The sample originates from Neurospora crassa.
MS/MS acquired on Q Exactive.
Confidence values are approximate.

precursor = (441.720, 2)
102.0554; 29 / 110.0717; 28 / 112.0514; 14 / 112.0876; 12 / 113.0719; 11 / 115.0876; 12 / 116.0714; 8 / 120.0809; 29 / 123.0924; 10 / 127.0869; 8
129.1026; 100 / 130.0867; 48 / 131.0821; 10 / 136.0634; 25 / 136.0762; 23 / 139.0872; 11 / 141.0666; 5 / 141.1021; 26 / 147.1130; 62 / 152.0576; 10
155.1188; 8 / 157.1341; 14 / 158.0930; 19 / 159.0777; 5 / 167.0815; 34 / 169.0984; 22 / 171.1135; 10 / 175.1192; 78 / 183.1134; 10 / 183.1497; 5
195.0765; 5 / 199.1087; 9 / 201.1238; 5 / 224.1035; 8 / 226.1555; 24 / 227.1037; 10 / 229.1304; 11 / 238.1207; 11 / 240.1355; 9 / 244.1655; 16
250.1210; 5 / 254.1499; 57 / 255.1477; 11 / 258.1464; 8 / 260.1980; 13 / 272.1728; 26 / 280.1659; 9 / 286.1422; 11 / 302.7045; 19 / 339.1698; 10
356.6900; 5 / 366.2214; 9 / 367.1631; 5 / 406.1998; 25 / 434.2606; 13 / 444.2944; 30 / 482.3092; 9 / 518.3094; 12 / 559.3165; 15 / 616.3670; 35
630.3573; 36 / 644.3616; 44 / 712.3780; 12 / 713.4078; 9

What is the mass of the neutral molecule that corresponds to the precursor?
(m/z − 1.00728) × 2 = 881.425 Da.

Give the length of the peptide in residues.
Length: 8 residues.

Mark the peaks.
147.11 -> y1 | 260.20 -> y2 | 434.26 -> y4 | 406.20 -> y7(2+) | 169.10 -> b2 | 129.10 -> y1-H2O | 130.09 -> y1-NH3 | 616.37 -> y6-H3PO4 | 713.41 -> y7-H3PO4 | 238.12 -> b3-H3PO4 | 141.10 -> a2

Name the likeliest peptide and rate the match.
APS[Phospho]LSSIK (98%)

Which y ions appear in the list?
y1, y2, y4 and y7.

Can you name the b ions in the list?
b2.

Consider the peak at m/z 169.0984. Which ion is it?
The ion b2 gives the peak at m/z 169.0984; it corresponds to the first 2 residues (AP), charge 1+.